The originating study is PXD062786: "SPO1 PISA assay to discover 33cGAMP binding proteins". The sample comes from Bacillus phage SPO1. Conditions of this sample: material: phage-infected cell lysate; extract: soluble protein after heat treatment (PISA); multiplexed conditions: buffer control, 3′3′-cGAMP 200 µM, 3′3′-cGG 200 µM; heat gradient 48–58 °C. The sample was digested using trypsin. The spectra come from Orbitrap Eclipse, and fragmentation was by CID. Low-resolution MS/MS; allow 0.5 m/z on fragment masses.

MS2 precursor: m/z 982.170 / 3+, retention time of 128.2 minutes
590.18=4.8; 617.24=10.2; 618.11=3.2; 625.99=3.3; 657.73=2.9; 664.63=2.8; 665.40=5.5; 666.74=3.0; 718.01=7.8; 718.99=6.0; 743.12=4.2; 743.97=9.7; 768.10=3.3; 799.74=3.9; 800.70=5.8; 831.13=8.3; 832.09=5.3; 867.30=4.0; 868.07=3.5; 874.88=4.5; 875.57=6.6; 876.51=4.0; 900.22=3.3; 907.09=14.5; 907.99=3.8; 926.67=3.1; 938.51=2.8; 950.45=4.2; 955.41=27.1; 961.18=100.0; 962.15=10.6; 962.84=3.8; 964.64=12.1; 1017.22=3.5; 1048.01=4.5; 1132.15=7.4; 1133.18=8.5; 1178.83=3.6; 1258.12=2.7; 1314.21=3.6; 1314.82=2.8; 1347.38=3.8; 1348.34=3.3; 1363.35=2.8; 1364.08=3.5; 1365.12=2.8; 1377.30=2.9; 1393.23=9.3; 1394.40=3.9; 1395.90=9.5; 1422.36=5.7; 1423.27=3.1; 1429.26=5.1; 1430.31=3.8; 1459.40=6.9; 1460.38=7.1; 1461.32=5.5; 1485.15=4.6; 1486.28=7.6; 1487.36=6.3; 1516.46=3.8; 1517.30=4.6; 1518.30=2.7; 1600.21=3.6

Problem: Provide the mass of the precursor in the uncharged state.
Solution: 2943.488 Da; that is (m/z − 1.00728) times 3.

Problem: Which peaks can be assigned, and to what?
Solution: 799.74 y(15)++, 907.09 y(17)++ +TI, 964.64 y(18)++ +D, 718.01 b(4), 831.13 b(5) +I, 1017.22 b(7) +GE, 1132.15 b(8) +D, 617.24 b(9)++ +T, 1459.40 b(11) +II, 1516.46 b(12) +G, 955.41 y(18)-H2O++, 832.09 b(5) iso1, 1460.38 b(11) iso1

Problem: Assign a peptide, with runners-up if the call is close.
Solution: {"(tmtpro)-GEVQIGEDTIIGPHTEIM(ox)NSAIGSR": "99%"}

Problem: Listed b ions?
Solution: b4, b5, b7, b8, b9, b11 and b12.

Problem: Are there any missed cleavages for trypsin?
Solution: No site was missed.

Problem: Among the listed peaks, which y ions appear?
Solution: y15, y17 and y18.